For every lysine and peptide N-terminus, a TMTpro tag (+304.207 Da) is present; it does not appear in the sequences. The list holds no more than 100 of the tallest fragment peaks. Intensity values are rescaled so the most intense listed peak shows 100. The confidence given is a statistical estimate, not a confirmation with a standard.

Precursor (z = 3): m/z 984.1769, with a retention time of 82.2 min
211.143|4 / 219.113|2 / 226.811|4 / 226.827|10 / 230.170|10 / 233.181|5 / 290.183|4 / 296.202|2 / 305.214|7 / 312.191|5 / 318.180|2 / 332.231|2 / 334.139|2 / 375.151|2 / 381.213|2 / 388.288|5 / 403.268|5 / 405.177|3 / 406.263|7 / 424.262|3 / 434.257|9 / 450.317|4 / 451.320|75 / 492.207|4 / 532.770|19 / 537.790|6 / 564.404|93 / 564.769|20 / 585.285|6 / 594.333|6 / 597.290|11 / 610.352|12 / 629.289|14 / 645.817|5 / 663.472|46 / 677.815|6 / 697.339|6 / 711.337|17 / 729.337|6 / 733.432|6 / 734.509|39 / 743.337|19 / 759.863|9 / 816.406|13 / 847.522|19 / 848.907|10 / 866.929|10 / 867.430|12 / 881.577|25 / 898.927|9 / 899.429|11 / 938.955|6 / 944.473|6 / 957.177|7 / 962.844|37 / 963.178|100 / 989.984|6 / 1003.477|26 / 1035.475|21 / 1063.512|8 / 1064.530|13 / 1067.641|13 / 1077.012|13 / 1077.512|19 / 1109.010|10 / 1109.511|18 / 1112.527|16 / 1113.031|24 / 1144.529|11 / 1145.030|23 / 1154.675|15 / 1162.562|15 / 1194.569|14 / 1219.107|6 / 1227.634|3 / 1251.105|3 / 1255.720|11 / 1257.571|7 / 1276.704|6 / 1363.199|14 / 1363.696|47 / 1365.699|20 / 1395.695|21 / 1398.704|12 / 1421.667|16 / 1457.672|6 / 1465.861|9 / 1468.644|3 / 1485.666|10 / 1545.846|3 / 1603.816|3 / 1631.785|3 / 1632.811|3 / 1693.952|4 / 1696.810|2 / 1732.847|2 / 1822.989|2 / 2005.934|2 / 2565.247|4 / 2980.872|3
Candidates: {"EM[Oxidation]FREDEPMPLTSGEFAVLK": 0.99}
Modifications: oxidation on M2
Molecular formula: C119[13C]14H210N26[15N]4O40S2
Share of listed intensity explained: 59%
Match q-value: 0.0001
Precursor neutral mass: 2949.509 Da
Ions assigned: 305.214 -> intact tag, 312.191 -> internal PLT, 318.180 -> internal FAV, 334.139 -> internal GEF, 375.151 -> internal TSGE, 405.177 -> internal GEFA, 406.263 -> a1, 434.257 -> b1, 451.320 -> y1, 564.404 -> y2, 564.769 -> b6++, 585.285 -> internal PLTSGE, 629.289 -> b7++, 663.472 -> y3, 677.815 -> b8++, 733.432 -> y11++, 734.509 -> y4, 743.337 -> b9++, 867.430 -> b4-NH3, 881.577 -> y5, 898.927 -> b12++, 899.429 -> b12++ isotope, 962.844 -> prec-CH4SO+++, 963.178 -> prec-CH4SO+++ isotope, 1035.475 -> b15++, 1064.530 -> b6-CH4SO, 1067.641 -> y7, 1109.010 -> b16++, 1109.511 -> b16++ isotope, 1144.529 -> b17++, 1145.030 -> b17++ isotope, 1154.675 -> y8, 1255.720 -> y9, 1257.571 -> b7, 1421.667 -> b9-CH4SO, 1457.672 -> a9, 1465.861 -> y11, 1468.644 -> b9-NH3, 1485.666 -> b9, 1693.952 -> y13, 1732.847 -> b12-CH4SO, 1822.989 -> y14

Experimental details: The proteins underwent trypsin digestion. Data were collected on Orbitrap Fusion Lumos.